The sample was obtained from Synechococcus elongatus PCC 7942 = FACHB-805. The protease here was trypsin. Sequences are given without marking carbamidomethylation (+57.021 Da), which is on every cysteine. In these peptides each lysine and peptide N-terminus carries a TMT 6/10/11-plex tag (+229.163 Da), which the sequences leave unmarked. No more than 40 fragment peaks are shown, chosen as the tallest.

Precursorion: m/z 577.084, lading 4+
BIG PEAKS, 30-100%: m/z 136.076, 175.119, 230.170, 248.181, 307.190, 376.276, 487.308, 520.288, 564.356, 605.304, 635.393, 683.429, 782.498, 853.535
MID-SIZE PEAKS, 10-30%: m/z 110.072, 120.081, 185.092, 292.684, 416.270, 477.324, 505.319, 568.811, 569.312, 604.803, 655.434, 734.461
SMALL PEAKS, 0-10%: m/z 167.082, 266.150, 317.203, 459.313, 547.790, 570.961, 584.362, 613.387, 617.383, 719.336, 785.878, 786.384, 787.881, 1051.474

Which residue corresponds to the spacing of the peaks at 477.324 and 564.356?
The interval measures 87.032 and matches serine (S), residue mass 87.032.

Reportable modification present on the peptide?
No, none to report.

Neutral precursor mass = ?
The expression (m/z − 1.00728) × 4 evaluates to 2304.307 Da.

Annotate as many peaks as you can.
y1 +K = 376.28 | y2 +T = 477.32 | y3 +S = 564.36 | y4 +A = 635.39 | y5 +V = 734.46 | b1 +S = 317.20 | b2 +V = 416.27 | b3 +A = 487.31 | b4 +P = 584.36 | b5 +V = 683.43 | b6 +V = 782.50 | b7 +A = 853.54 | y4-H2O = 617.38 | a3 = 459.31 | a5 = 655.43 | int PS-H2O = 167.08 | int PS = 185.09 | Imm-Y = 136.08 | intact tag = 230.17

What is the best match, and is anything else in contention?
SVAPVVAPSVGTNYVASTK
Assignment confidence: high
Other possibilities: none found

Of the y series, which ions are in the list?
y1, y2, y3, y4 and y5.

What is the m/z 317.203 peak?
The ion at m/z 317.203 is b1, corresponding to the first residue (S), charge 1+.